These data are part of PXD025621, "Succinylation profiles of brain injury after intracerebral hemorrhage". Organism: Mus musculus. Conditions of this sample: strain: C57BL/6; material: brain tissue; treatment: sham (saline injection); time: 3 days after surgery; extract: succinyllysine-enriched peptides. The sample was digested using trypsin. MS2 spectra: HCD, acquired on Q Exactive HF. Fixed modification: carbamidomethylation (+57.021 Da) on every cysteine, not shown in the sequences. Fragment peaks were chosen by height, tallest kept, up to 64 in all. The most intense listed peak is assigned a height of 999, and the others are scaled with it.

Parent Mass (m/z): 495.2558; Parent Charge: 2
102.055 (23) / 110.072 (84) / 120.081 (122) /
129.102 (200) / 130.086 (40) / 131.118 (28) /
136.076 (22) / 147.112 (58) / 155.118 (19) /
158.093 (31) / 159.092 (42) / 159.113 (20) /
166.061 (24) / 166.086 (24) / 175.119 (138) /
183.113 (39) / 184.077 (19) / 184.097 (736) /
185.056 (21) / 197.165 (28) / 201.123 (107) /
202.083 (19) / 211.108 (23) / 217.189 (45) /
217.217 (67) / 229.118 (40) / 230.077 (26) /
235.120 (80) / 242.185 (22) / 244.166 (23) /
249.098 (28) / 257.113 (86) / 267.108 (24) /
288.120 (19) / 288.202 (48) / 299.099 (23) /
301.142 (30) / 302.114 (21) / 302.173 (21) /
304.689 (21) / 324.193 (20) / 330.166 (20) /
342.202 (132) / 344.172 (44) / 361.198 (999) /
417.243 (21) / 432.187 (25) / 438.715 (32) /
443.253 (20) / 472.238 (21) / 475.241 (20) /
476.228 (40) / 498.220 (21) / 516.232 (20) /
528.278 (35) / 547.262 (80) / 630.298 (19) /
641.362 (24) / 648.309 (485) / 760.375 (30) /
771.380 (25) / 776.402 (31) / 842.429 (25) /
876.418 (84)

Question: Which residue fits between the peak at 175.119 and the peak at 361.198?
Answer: Measured gap 186.079 versus residue mass 186.079: a match to tryptophan (W).

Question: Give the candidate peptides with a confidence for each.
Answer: LK(+100.02)TADWR
Chance of being right: 0.99

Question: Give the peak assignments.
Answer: {"y1-17": 158.093, "immonium W": 159.092, "y1": 175.119, "int(TAD)": 288.120, "int(DW)": 302.114, "int(K(+100.02)T-28)": 302.173, "b2-18": 324.193, "int(K(+100.02)T)": 330.166, "b2": 342.202, "y2-17": 344.172, "y2": 361.198, "y6^2": 438.715, "b3": 443.253, "y3": 476.228, "int(K(+100.02)TAD)": 516.232, "y4": 547.262, "y5-18": 630.298, "y5": 648.309, "y6": 876.418}